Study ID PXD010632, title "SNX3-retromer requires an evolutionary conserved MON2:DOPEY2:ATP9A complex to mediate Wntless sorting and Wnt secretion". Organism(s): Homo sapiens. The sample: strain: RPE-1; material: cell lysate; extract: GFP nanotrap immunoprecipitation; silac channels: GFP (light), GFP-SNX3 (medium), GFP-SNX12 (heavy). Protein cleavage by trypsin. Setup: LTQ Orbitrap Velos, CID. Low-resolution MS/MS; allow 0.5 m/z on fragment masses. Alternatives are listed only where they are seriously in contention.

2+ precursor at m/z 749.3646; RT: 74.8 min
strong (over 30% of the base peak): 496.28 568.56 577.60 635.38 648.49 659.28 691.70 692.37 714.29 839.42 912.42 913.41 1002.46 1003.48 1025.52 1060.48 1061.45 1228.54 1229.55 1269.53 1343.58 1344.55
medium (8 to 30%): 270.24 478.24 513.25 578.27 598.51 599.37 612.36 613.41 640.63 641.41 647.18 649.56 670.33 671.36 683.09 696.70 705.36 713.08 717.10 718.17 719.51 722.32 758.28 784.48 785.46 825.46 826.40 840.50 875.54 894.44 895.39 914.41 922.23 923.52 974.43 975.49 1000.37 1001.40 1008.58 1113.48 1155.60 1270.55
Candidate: DLDELSR[Label:13C(6)15N(4)]YPEDK[Label:13C(6)15N(2)]
How sure: confident
Alternative assignments: none found
Mods: a heavy SILAC label on R7 and a heavy SILAC label on K12
Formula: C51[13C]12H98N10[15N]6O25
Mass error: +2.2 ppm
Intensity explained: 51%
Bond coverage: 9 of 11
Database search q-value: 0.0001
Taxon: Homo sapiens
Measured neutral mass: 1496.715 Da
Residues whose order the peaks leave open: D3-E4, P9-E10
Assignments: 912.42 y7; 1002.46 b8; 1228.54 b10; 691.70 y11^2; 635.38 y10^2; 913.41 y7 iso1; 839.42 b7; 496.28 y4; 659.28 y5; 1229.55 b10 iso1; 1003.48 b8 iso1; 1343.58 b11; 1344.55 b11 iso1; 1025.52 y8; 1269.53 y10; 894.44 y7-H2O; 270.24 y2; 825.46 y6; 974.43 a8; 840.50 b7 iso1; 478.24 y4-H2O; 1270.55 y10 iso1; 513.25 y8^2; 826.40 y6 iso1